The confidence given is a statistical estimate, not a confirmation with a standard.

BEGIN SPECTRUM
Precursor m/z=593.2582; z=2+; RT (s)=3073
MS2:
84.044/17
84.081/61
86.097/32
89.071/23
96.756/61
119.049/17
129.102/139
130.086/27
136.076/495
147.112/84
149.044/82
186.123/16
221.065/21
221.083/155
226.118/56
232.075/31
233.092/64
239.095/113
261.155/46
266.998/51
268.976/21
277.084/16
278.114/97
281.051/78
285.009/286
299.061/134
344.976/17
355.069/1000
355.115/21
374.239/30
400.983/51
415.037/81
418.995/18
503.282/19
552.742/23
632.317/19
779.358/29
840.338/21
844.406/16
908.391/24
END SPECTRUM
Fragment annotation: y1 147.112, y2 261.155, y3 374.239, y4 503.282, y5 632.317, y6 779.358, y7 908.391, b2 278.114, y1-H2O 129.102, y1-NH3 130.086, y7-CH4SO 844.406, imm(E-H2O) 84.044, imm(K-NH3) 84.081, imm(L/I) 86.097, imm(Y) 136.076
Call: YNEM[Oxidation]EELNK
Est. probability: 99%
Close rivals: n/a
Chemical formula: C49H76N12O20S; Calculated monoisotopic mass: 1184.5020 Da; Precursor error: -0.1 ppm; Backbone bonds with an ion: 7 of 8; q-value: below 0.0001; Source protein: Hsp90 (TRIADDRAFT_57068, B3S0J1); Location: 276-284; Measured neutral mass: 1184.502 Da; Stretches of unproven order: Y1-N2

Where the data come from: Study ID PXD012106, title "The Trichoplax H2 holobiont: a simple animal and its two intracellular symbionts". Sample from Trichoplax sp. H2. Conditions of this sample: material: whole animals. Proteins were subjected to digestion with trypsin. Acquisition details: instrument Q Exactive, fragmentation HCD.